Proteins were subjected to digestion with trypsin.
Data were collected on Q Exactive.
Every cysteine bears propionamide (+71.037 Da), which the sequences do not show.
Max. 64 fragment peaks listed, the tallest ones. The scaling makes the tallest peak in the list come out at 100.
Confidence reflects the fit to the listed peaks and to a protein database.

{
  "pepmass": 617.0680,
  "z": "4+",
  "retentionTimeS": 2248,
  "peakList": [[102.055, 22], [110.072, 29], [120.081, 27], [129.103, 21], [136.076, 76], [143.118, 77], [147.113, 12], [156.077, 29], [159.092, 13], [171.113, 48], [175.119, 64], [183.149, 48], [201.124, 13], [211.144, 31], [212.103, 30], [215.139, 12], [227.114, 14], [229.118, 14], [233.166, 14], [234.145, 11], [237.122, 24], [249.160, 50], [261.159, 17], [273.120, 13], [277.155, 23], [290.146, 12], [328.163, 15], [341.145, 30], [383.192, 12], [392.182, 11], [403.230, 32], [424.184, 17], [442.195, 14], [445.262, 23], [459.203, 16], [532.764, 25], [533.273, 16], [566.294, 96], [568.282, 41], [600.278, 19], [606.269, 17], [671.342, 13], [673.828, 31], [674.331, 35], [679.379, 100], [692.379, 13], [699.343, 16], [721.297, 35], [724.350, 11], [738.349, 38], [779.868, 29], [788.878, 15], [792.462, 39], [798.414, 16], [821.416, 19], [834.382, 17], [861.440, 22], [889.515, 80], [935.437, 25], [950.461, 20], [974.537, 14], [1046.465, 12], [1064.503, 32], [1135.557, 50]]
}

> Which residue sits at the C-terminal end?
R (arginine).

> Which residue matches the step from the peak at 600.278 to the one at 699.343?
Measured gap 99.065 versus residue mass 99.068: a match to valine (V).

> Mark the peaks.
175.12 y1 +R; 290.15 y2 +D; 403.23 y3 +I; 566.29 y4 +Y; 679.38 y5 +L; 792.46 y6 +L; 889.52 y7 +P; 445.26 y7^2; 277.16 b2 +LY; 392.18 b3 +D; 600.28 b5 +AH; 699.34 b6 +V; 798.41 b7 +V; 532.76 b9^2 +HE; 1135.56 b10 +A; 568.28 b10^2; 673.83 b12^2 +PN; 738.35 b13^2 +E; 788.88 b14^2 +T; 273.12 y2-17; 779.87 b14-18^2; 249.16 a2; 183.15 int PL-28; 201.12 int ID-28; 211.14 int PL; 212.10 int PN; 229.12 int ID; 341.15 int PNE; 442.20 int PNET; 102.06 immonium E; 110.07 immonium H; 136.08 immonium Y; 674.33 b12^2 iso1

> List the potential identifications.
LYDAHVVHEAPNETPLLYIDR
P(correct): 99%